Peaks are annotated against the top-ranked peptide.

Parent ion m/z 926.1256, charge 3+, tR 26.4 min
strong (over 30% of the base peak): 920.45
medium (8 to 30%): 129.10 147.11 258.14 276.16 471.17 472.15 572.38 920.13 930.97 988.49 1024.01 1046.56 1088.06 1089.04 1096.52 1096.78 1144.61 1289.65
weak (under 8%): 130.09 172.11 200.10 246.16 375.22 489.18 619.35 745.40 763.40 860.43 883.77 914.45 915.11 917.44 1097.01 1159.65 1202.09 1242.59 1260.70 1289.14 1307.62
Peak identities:
129.10: y1-H2O
130.09: y1-NH3
147.11: y1
172.11: a2
200.10: b2
258.14: y2-H2O
276.16: y2
375.22: y3
471.17: b5-H2O
472.15: b5-NH3
489.18: b5
619.35: y5
745.40: y13^2
920.13: prec-H2O^3
920.45: prec-NH3^3
930.97: y17^2
988.49: y18^2
1024.01: y19^2
1046.56: y9
1088.06: y20^2
1144.61: y21^2
1159.65: y10
1202.09: y22^2
1242.59: b24-NH3^2
1260.70: y11
1289.14: y24^2
1289.65: y24^2 13C
ID: QACADLKADAANDQTTLAERAPFVEK [confident, 99%]
Modifications: none
Monoisotopic mass: 2775.3498 Da
Source protein: SSS sodium solute transporter superfamily (Amuc_0970, B2UQR7)
Species: Akkermansia muciniphila
Measured neutral mass: 2775.355 Da

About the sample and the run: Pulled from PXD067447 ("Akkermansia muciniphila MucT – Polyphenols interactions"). Origin (species): Akkermansia muciniphila ATCC BAA-835. Digestion was done with trypsin. Fragment spectra were generated by HCD and measured on Orbitrap Exploris 480.